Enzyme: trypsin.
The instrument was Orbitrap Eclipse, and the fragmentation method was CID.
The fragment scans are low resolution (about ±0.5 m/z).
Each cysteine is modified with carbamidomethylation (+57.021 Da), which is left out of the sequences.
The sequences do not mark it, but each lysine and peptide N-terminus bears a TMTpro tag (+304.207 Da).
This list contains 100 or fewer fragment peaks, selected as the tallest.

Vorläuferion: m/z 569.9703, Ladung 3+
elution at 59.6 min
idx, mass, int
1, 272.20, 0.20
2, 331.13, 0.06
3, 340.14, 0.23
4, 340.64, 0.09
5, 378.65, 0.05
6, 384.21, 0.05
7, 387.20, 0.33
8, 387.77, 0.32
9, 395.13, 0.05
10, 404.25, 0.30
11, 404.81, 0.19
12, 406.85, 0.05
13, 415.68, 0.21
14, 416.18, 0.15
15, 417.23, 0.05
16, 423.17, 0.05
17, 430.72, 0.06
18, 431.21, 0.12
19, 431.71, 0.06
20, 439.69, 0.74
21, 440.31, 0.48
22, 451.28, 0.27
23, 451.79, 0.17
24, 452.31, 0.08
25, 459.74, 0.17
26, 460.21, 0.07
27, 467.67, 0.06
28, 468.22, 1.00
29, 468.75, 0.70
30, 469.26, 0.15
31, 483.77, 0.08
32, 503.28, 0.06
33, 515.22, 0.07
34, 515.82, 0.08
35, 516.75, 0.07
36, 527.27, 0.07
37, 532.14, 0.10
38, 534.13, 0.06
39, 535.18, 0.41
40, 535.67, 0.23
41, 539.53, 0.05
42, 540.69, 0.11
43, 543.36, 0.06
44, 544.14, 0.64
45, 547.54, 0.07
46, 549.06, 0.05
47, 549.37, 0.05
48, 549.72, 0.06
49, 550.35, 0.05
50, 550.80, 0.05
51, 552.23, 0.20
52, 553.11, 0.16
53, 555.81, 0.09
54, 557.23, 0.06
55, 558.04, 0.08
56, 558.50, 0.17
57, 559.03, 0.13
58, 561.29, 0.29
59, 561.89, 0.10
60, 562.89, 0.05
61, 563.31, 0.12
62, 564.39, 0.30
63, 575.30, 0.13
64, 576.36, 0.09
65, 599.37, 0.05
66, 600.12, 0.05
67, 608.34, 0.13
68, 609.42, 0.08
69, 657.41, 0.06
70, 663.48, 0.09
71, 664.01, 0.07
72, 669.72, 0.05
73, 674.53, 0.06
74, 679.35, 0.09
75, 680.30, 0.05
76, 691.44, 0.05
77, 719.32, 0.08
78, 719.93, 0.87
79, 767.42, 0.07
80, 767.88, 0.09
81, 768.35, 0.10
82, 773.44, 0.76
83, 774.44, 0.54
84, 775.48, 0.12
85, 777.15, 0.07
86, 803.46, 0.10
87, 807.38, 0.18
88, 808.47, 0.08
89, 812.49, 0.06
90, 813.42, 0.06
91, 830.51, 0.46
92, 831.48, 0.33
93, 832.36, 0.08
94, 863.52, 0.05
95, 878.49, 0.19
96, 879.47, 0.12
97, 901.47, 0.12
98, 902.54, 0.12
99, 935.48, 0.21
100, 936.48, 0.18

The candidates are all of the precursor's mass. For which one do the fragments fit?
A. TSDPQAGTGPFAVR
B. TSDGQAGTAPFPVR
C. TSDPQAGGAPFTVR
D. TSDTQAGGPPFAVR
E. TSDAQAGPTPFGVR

Choice E, TSDAQAGPTPFGVR.

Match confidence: confident, 99%
Peak labels:
- y3, 331.13
- y7 2+, 387.20
- y8 2+, 415.68
- y9 2+, 451.28
- b7 2+, 468.22
- y5, 575.30
- b3 or y12 2+, 608.34
- b4, 679.35
- b4 13C, 680.30
- y7, 773.44
- b5, 807.38
- b5 13C, 808.47
- y8, 830.51
- b6, 878.49
- b6 13C, 879.47
- y9, 901.47
- b7, 935.48